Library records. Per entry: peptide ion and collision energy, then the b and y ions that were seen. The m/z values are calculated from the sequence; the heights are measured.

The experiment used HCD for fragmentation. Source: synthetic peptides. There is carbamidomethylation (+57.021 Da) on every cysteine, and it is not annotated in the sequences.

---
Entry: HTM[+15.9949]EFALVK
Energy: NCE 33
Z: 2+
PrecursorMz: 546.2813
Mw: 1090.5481
MZ: [147.113, 239.114, 246.181, 331.634, 359.265, 367.152, 430.302, 515.192, 577.371, 662.260, 706.413, 733.297, 846.381, 853.449, 954.496]
h: [100, 22, 32, 10, 7, 4, 5, 10, 6, 11, 6, 53, 42, 9, 14]
ann: ["y1", "b2", "y2", "b5^2+", "y3", "b6^2+", "y4", "b4", "y5", "b5", "y6", "b6", "b7", "y7", "y8"]

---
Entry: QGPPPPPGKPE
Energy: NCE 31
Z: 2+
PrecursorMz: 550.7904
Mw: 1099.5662
MZ: [148.060, 186.087, 245.113, 283.140, 312.671, 361.198, 373.208, 380.193, 409.724, 430.230, 458.250, 486.761, 527.282, 624.335, 721.388, 818.441, 856.468, 915.493, 972.515]
h: [2, 6, 51, 19, 2, 20, 1, 3, 29, 1, 100, 3, 10, 30, 51, 32, 2, 7, 2]
ann: ["y1", "b2", "y2", "b3", "y6^2+", "y7^2+", "y3", "b4", "y8^2+", "y4", "y9^2+", "y10^2+", "y5", "y6", "y7", "y8", "b9", "y9", "y10"]

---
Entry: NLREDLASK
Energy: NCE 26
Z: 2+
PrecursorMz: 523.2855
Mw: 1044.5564
MZ: [147.113, 234.145, 305.182, 371.198, 406.717, 418.266, 450.233, 513.278, 533.293, 628.305, 741.389, 812.426, 899.458]
h: [43, 55, 17, 4, 11, 55, 4, 3, 3, 79, 26, 100, 60]
ann: ["y1", "y2", "y3", "b6^2+", "b7^2+", "y4", "b8^2+", "b4", "y5", "b5", "b6", "b7", "b8"]

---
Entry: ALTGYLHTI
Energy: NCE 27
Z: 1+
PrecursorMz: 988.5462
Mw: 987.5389
MZ: [370.208, 483.293, 506.261, 619.345, 703.377, 756.404, 804.425, 857.452]
h: [100, 24, 28, 20, 11, 73, 14, 59]
ann: ["y3", "y4", "b5", "b6", "y6", "b7", "y7", "b8"]